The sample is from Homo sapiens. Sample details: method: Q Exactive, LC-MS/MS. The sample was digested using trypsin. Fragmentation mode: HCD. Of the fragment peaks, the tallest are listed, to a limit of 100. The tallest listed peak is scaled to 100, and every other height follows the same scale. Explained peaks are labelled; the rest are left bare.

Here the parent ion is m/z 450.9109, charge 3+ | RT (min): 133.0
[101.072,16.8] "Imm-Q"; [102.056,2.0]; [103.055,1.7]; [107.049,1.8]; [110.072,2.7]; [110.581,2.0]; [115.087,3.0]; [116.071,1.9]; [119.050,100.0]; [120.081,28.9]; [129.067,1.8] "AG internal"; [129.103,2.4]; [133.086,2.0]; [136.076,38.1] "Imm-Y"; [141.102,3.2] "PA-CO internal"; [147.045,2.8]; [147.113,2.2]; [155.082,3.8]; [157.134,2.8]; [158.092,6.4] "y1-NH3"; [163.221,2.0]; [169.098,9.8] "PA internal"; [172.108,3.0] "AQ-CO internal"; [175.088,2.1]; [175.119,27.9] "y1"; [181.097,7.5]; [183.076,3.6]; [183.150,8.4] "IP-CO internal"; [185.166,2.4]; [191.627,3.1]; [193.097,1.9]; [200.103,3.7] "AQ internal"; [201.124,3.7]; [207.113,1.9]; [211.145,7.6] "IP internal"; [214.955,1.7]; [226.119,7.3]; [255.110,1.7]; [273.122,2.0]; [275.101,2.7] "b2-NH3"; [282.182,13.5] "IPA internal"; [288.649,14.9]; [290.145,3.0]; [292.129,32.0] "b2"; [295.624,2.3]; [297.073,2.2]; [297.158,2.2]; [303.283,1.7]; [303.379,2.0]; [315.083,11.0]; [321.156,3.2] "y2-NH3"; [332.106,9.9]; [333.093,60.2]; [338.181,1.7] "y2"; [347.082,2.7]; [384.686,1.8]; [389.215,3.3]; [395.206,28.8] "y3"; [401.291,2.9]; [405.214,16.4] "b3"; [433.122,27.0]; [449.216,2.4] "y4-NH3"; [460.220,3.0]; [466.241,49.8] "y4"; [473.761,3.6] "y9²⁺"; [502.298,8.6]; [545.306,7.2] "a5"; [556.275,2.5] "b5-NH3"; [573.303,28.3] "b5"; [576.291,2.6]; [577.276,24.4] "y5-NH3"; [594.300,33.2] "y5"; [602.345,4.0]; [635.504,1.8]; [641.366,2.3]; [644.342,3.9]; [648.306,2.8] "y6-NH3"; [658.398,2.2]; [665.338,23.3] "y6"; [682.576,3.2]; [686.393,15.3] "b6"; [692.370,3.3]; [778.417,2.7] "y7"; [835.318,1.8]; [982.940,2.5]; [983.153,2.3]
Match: YQIPALAQAGYR
Estimated confidence: very strong
Modified residues: none; Chemical formula: C62H95N17O17; Precursor mass error: +1.2 ppm; Matched intensity: 52%; Bonds covered: 9 of 11; Protein: Bifunctional epoxide hydrolase 2 (EPHX2, P34913); Residues: 276-287; Taxon: Homo sapiens; Precursor neutral mass: 1349.711 Da